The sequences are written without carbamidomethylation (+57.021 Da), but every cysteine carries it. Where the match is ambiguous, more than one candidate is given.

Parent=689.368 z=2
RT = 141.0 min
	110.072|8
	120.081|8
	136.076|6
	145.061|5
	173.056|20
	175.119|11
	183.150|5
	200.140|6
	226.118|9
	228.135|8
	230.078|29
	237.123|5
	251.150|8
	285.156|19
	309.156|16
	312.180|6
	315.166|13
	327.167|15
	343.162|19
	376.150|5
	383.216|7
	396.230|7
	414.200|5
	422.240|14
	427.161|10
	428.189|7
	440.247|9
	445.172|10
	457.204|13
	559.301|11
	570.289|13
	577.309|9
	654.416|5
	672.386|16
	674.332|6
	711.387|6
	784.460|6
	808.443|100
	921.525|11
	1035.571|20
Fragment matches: 175.119 y1 | 312.180 y2 | 383.216 y3 | 711.387 y6 | 808.443 y7 | 921.525 y8 | 1035.571 y9 | 173.056 b1 | 230.078 b2 | 343.162 b3 | 457.204 b4 | 570.289 b5 | 145.061 a1 | 315.166 a3 | 200.140 internal LN-CO | 228.135 internal LN | 285.156 internal GLN | 110.072 imm H
Putative peptide: [Carbamyl]-EGLNLPSQLAHR
Conf.: confident, 99%
Mods: carbamylation on the N-terminus
Molecular formula: C58H96N20O19
Monoisotopic mass: 1376.7161 Da
Matched intensity: 62%
Bonds covered: 9 of 11
Observed mass: 1376.721 Da
Order not shown by the fragments: S7-L9

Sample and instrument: The sample material stems from Homo sapiens. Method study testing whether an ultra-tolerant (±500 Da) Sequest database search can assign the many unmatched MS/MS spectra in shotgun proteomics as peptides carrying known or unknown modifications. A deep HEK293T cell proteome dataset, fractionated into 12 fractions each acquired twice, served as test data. The sample: strain: HEK293T; material: cells; method: Q Exactive, data-dependent MS/MS. The protein sample was treated with trypsin for digestion. The fragmentation method was HCD.